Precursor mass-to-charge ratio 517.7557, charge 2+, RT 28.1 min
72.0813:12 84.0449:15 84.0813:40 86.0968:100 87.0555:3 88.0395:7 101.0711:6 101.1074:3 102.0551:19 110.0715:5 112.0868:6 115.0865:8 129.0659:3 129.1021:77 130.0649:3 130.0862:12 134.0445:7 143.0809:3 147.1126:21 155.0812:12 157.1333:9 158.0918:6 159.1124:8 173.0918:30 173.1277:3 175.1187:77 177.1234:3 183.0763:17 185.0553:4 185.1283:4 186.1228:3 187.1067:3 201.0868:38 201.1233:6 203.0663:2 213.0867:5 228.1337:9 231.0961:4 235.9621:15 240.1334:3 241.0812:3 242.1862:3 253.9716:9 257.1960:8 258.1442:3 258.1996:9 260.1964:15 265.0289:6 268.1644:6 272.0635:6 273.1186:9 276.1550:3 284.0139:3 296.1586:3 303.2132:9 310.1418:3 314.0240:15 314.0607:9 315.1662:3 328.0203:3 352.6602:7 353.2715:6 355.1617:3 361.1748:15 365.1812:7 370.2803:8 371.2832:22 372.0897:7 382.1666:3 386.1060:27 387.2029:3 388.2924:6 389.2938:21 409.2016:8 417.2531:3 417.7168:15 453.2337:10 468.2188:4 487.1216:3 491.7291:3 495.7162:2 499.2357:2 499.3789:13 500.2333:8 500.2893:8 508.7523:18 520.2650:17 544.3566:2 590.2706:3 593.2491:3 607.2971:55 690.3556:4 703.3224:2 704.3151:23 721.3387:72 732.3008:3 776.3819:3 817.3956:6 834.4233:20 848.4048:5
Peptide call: EALNSCNKR, 99%
Chemical formula: C40H71N15O15S; Theoretical neutral mass: 1033.4975 Da; Precursor mass error: -0.6 ppm; Intensity explained: 56%; Bond coverage: 8 of 8; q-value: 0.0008
Annotation: {"Imm-E-H2O": 84.0449, "Imm-K-NH3": 84.0813, "Imm-L/I": 86.0968, "Imm-N": 87.0555, "Imm-K": 101.1074, "a1": 102.0551, "Imm-R-NH3": 112.0868, "int AL-CO": 157.1333, "y1-NH3": 158.0918, "a2": 173.0918, "y1": 175.1187, "b2-H2O": 183.0763, "int AL": 185.1283, "b2": 201.0868, "int LN": 228.1337, "b3-H2O": 296.1586, "y2": 303.2132, "int LNS": 315.1662, "y6-NH3(2+)": 352.6602, "y6(2+)": 361.1748, "y7-NH3(2+)": 409.2016, "y3": 417.2531, "y7(2+)": 417.7168, "y8(2+)": 453.2337, "p-H2O(2+)": 508.7523, "y4": 520.2650, "y5-NH3": 590.2706, "y5": 607.2971, "y6-H2O": 703.3224, "y6-NH3": 704.3151, "y6": 721.3387, "b7": 732.3008, "y7-NH3": 817.3956, "y7": 834.4233}

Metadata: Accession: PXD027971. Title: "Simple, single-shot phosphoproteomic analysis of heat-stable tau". Organisms in this study: Macaca mulatta and Rattus norvegicus. Conditions of this sample: material: dorsolateral prefrontal cortex; time: 25.3 years of age; age group: aged; extract: heat-stable fraction, total lysate (unenriched). Enzyme used for proteolysis: trypsin. The spectra were recorded on Q Exactive.